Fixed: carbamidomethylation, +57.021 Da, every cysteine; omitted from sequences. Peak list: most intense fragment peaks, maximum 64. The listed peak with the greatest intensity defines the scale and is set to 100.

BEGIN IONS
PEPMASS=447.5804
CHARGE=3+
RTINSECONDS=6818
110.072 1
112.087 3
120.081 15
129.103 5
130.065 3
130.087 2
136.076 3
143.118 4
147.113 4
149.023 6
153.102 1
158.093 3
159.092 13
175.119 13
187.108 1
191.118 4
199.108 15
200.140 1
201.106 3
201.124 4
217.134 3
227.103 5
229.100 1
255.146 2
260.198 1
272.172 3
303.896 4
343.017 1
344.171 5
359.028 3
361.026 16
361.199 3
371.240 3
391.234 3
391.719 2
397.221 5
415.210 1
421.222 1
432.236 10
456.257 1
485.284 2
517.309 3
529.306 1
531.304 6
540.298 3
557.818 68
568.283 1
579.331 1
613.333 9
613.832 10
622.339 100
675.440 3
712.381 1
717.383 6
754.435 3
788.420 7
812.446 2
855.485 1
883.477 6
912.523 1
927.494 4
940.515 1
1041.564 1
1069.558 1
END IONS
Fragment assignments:
immonium R-NH3: 112.087
y1-NH3: 158.093
immonium W: 159.092
y1: 175.119
a2: 199.108
b2: 227.103
y2-NH3: 344.171
y2: 361.199
y3-NH3: 415.210
y3: 432.236
internal Q[Deamidated]GIR: 456.257
y8²⁺: 529.306
y4: 531.304
y9²⁺: 557.818
y10-NH3²⁺: 613.832
y10²⁺: 622.339
y5: 717.383
y6: 788.420
y7-NH3: 927.494
ID: PQ[Deamidated]GIRAWVAWR
ID confidence: very strong, 99%
Theoretical neutral mass: 1339.7149 Da
Error: +3.3 ppm
Share of listed intensity explained: 65%
Protein: Lysozyme C (LYZ, P61626)
Residues: 121-131
Taxon: Homo sapiens
Observed mass: 1339.719 Da

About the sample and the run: Sample species: Homo sapiens. Sample details: material: stimulated saliva; extract: LysC and trypsin digest; method: nano-LC C18 reversed phase, Q Exactive HF, top12 DDA HCD. The method of fragmentation was HCD.